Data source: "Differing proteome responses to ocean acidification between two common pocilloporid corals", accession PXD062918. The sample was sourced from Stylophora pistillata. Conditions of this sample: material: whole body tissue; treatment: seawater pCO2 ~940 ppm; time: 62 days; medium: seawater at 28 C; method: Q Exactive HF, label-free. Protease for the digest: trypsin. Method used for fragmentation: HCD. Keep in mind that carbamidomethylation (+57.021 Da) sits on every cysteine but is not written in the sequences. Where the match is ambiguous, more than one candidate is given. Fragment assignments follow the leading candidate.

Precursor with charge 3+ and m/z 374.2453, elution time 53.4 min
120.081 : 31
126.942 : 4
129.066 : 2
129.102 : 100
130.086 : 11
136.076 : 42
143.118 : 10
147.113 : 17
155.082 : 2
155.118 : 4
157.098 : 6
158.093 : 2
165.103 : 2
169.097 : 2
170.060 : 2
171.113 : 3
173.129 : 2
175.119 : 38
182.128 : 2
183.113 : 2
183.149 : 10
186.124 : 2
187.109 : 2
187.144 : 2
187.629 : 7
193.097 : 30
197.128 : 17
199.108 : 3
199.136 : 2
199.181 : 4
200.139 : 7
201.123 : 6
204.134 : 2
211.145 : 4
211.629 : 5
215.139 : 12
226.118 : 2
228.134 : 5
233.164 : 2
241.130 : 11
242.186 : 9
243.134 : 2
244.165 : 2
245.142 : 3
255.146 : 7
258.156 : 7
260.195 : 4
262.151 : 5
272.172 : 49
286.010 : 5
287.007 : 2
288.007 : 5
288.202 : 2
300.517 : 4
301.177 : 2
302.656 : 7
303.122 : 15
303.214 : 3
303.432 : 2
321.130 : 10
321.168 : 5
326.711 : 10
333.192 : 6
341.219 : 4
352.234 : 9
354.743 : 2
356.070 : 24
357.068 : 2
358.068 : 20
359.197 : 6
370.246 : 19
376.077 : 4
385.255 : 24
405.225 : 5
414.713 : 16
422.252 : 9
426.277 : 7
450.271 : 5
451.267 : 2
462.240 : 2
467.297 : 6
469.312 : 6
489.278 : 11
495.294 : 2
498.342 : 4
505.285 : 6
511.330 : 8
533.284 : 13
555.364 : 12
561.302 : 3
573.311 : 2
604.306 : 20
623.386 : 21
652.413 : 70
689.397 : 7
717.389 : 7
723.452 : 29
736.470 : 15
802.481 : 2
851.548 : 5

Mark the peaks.
ion	m/z
y1	175.119
y2	272.172
y3	385.255
y4	498.342
y5	555.364
y6	652.413
y6^2+	326.711
y7	723.452
y8	851.548
y8^2+	426.277
y10^2+	511.330
b2	157.098
b5	469.312
b7	623.386
b8	736.470
y1-NH3	158.093
y2-NH3	255.146
a2	129.102
a3	242.186
int. GI-CO	143.118
int. PG	155.082
int. AP	169.097
int. GI	171.113
int. IP-CO	183.149
int. KA	200.139
int. IP	211.145
int. APG	226.118
int. GIKA	370.246

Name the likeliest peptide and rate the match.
{"VGIKAPGIIPR": "high"}

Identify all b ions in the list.
b2, b5, b7 and b8.

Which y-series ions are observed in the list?
y1, y2, y3, y4, y5, y6, y7, y8 and y10.

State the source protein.
ATP synthase subunit alpha (ATP5A1, A0A2B4T1C4), residues 172 to 182.

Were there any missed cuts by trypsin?
Yes, 1; the enzyme did not cut after K4.